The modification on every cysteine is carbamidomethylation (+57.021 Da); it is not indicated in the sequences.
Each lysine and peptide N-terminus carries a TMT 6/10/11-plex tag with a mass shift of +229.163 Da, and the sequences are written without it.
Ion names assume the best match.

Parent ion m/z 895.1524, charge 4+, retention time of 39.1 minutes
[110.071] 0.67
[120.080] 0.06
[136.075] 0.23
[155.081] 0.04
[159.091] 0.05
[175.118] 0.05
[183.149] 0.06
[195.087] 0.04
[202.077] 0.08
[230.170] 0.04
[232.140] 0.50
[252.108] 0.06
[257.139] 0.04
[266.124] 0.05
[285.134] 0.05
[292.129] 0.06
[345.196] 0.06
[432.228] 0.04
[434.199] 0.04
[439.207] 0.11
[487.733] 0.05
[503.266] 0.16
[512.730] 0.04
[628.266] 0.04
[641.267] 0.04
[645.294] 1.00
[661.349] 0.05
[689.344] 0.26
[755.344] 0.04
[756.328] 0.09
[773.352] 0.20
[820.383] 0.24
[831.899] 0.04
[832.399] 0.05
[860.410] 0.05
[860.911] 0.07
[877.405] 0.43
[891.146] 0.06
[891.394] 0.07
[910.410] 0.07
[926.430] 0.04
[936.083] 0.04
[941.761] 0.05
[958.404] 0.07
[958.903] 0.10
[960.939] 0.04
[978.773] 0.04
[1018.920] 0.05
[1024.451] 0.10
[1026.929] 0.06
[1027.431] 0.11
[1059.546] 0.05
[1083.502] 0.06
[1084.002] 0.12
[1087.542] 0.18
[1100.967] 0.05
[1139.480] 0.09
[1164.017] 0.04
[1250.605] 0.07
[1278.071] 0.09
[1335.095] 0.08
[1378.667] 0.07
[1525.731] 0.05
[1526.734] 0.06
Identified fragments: 175.118 (y_1+) | 232.140 (y_2+) | 434.199 (y_4+) | 645.294 (y_6+) | 773.352 (y_7+) | 910.410 (y_8+) | 1024.451 (y_9+) | 512.730 (y_9++) | 1139.480 (y_10+) | 958.404 (y_17++) | 1026.929 (y_18++) | 345.196 (b_1+) | 432.228 (b_2+) | 503.266 (b_3+) | 689.344 (b_4+) | 820.383 (b_5+) | 877.405 (b_6+) | 1087.542 (b_8+) | 1250.605 (b_9+) | 1378.667 (b_10+) | 1525.731 (b_11+) | 831.899 (b_12++) | 860.410 (b_13++) | 1083.502 (b_17++) | 628.266 (y_6-NH3+) | 755.344 (y_7-H2O+) | 756.328 (y_7-NH3+) | 960.939 (b_15-NH3++) | 661.349 (a_4+) | 1059.546 (a_8+) | 155.081 (int(GP)) | 195.087 (int(HG)) | 252.108 (int(NH)) | 257.139 (int(FH-CO)) | 266.124 (int(HQ)) | 285.134 (int(FH)) | 292.129 (int(YQ)) | 110.071 (immonium H) | 120.080 (immonium F) | 136.075 (immonium Y) | 159.091 (immonium W) | 230.170 (tag ion) | 832.399 (b_12++ isotope) | 860.911 (b_13++ isotope) | 958.903 (y_17++ isotope) | 1027.431 (y_18++ isotope) | 1084.002 (b_17++ isotope) | 1526.734 (b_11+ isotope)
Best hit: DSAWMGPLYQFHGMSIDCIDNHQPNSDGR (firm)
Calculated monoisotopic mass: 3576.5812 Da
Mass error: -0.2 ppm
Matched intensity: 87%
Cleavages seen: 21 of 28
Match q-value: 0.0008

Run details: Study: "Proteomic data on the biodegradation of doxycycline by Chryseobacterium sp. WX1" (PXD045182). The specimen is from Chryseobacterium sp. P567. The sample: strain: WX1; material: cells; time: 24 h; medium: doxycycline degradation medium. Digestion was done with trypsin. For these measurements the instrument was Orbitrap Exploris 480 and fragmentation was done by HCD.